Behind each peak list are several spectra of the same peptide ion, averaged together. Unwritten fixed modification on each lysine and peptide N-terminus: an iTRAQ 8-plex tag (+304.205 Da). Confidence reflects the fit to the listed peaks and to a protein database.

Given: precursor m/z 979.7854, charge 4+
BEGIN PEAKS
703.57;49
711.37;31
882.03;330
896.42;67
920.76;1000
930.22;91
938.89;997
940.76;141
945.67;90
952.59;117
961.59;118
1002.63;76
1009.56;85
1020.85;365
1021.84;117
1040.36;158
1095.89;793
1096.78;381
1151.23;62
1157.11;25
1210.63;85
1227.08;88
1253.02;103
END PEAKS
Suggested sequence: GNILELGPENASQVILSNPVLNEGALEELM[+15.9949]K
Assignment confidence: 60%
Other contenders: anything else, 40%
Peak identities:
920.76 → b15²⁺
938.89 → y14²⁺
1095.89 → y17²⁺
1020.85 → b17²⁺
882.03 → y13²⁺
952.59 → y5-NH3
1253.02 → y20²⁺
1210.63 → y8
711.37 → y3

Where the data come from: The biological source of the sample is Arabidopsis thaliana. The method of fragmentation was CID. Fragments were measured at unit resolution, so match them within 0.5 m/z.